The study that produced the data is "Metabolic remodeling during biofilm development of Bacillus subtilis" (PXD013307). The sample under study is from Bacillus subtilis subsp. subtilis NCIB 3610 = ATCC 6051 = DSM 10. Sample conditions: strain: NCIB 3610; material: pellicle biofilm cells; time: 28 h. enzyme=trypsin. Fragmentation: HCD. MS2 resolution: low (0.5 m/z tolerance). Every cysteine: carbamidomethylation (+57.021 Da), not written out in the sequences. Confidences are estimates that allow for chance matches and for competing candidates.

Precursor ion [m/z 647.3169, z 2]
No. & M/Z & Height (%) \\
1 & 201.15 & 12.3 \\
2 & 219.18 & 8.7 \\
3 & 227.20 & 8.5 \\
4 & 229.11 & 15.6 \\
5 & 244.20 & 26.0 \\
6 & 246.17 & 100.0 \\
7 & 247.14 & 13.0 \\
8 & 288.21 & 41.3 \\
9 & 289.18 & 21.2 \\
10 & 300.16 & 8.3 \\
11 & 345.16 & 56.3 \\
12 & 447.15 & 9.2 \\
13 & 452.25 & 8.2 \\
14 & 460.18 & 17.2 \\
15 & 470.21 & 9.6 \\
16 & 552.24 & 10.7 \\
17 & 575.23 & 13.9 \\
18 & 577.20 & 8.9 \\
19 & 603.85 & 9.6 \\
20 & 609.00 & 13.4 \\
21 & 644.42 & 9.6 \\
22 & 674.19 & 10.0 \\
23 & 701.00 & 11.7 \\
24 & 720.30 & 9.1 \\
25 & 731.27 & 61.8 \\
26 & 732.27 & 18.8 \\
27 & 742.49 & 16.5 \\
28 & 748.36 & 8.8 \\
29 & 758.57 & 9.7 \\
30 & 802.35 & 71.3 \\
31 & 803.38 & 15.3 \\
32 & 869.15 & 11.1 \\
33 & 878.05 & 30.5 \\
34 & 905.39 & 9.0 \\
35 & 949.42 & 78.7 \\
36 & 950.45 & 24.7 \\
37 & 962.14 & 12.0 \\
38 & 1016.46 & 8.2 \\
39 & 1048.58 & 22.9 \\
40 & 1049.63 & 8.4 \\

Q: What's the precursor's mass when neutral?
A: In daltons, 1292.619, from (m/z − 1.00728) × 2.

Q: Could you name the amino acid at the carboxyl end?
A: R = arginine.

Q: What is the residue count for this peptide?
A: The peptide is 12 residues long.

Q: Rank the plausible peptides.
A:
1. MNVFAGVDDVAR - 99%

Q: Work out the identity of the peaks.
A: {"460.18": "y4", "575.23": "y5", "674.19": "y6", "731.27": "y7", "802.35": "y8", "949.42": "y9", "229.11": "b2-NH3 or y2-NH3", "246.17": "y2 or b2", "345.16": "y3 or b3", "1048.58": "y10 or b10", "732.27": "y7 isotope", "803.38": "y8 isotope", "950.45": "y9 isotope"}

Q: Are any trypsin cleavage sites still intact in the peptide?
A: Missed cleavages: none.